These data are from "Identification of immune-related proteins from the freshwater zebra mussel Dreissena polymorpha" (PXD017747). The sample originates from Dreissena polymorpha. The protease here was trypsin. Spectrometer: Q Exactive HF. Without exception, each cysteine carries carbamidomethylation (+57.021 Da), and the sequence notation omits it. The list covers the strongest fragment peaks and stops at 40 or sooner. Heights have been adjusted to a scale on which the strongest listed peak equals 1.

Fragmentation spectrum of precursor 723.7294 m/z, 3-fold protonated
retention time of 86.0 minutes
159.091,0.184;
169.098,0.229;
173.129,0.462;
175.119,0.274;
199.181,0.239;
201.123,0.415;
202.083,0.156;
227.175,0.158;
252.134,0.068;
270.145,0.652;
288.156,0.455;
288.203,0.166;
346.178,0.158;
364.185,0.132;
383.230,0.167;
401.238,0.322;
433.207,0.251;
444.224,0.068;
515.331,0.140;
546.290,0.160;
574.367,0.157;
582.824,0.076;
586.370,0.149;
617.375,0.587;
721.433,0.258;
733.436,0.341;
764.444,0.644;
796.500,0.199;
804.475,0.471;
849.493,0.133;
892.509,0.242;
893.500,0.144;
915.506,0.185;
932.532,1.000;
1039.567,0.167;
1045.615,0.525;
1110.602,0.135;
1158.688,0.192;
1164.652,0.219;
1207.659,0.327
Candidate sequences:
1) SLYSILGVEPAFQFGTK[Carbamyl]LR (0.90)
Mods: carbamylation on K17; Chemical formula: C101H157N25O28; Calculated mass: 2168.1630 Da; Error: +1.6 ppm; Explained intensity: 38%; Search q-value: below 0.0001; Protein's organism: Dreissena polymorpha; Order not fixed by the main ion series: S1-L2, S4-E9, G15-K17
Peaks accounted for: y6 = 764.444, y5 = 617.375, a2 = 173.129, b2 = 201.123, y10 = 1207.659, y1 = 175.119, b4-H2O = 433.207, y7 = 892.509, y8 = 1039.567, y2 = 288.203, b5-H2O = 546.290, b3-H2O = 346.178, y9 = 1110.602, b3 = 364.185, int PAFQ = 444.224